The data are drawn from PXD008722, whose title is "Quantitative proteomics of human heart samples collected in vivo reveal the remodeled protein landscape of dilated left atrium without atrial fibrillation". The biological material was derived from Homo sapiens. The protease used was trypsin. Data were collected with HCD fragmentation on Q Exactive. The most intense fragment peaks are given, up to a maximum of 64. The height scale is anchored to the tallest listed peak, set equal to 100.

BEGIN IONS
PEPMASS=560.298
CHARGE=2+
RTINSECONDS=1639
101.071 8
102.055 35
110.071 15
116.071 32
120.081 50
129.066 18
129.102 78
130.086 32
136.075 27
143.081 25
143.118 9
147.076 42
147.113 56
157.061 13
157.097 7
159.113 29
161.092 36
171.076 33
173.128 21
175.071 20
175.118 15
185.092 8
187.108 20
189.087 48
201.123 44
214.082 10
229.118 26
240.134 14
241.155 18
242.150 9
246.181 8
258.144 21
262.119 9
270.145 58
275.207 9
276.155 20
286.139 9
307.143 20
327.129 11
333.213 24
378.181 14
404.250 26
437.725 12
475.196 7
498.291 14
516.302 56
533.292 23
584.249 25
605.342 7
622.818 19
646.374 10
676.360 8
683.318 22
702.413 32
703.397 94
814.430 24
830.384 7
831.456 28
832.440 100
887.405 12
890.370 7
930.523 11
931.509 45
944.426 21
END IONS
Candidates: {"STVEGIQ[+0.9840]ASVK": "high"}
Calculated mass: 1118.5819 Da
Intensity explained: 47%
Bonds covered: 9 of 10
Taxon: Homo sapiens
Interpreted peaks: y1 = 147.11 | y2 = 246.18 | y3 = 333.21 | y4 = 404.25 | y5 = 533.29 | y6 = 646.37 | y7 = 703.40 | y8 = 832.44 | y9 = 931.51 | b2 = 189.09 | y1-18 = 129.10 | y1-17 = 130.09 | y5-18^2+ = 258.14 | y8-18 = 814.43 | b2-18 = 171.08 | b3-18 = 270.15 | a2 = 161.09 | internal VEG = 286.14 | imm. E = 102.06